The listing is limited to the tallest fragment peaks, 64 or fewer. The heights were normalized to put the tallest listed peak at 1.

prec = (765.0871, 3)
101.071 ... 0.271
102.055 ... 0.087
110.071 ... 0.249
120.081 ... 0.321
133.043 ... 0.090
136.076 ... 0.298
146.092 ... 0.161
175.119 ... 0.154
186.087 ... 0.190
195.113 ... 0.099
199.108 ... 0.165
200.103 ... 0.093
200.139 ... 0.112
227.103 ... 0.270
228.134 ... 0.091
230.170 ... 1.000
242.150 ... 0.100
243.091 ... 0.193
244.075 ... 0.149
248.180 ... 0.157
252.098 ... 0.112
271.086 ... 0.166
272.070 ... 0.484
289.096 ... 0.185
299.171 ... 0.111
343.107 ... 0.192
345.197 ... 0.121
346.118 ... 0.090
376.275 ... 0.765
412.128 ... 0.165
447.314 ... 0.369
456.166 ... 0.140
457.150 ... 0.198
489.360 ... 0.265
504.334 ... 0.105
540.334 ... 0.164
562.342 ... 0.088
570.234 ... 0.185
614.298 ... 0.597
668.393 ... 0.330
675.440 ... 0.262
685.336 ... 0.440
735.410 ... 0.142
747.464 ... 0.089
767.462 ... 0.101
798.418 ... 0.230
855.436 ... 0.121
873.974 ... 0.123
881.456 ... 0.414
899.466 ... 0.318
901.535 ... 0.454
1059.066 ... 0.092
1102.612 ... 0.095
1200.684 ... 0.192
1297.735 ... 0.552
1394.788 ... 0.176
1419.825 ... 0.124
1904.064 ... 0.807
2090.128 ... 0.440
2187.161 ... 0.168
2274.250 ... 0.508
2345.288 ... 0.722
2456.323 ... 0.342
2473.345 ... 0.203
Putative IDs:
- (tmt)-DGPN(deam)ALTPPPTTPEWIK(tmt) [highly likely]
Modified residues: a TMT 6/10/11-plex tag on the N-terminus, deamidation on N4 and a TMT 6/10/11-plex tag on K17; Calculated monoisotopic mass: 2292.2407 Da; Precursor error: -0.6 ppm; Share of listed intensity explained: 36%; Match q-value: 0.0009; Source protein: Sodium/potassium-transporting ATPase subunit alpha-1 (ATP1A1, P05023); Species: Homo sapiens; Residues the ladder does not order: G2-N4, P10-T12, P13-E14
Labelled peaks: 376.275 -> y1, 489.360 -> y2, 675.440 -> y3, 901.535 -> y5, 1200.684 -> y8, 1297.735 -> y9, 1394.788 -> y10, 345.197 -> b1, 614.298 -> b4, 685.336 -> b5, 798.418 -> b6, 899.466 -> b7, 881.456 -> b7-H2O, 102.055 -> Imm-E, 230.170 -> cleaved tag

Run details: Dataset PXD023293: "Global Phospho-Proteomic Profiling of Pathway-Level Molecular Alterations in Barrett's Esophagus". Species: Homo sapiens. Recorded for this sample: material: esophageal biopsy; multiplexed: Barrett's esophagus, paired adjacent normal and non-Barrett's control biopsies. Digestion: trypsin. What were the spectra measured on? Q Exactive HF-X. Where isotope peaks gave a fragment's charge, it was converted to its singly charged m/z.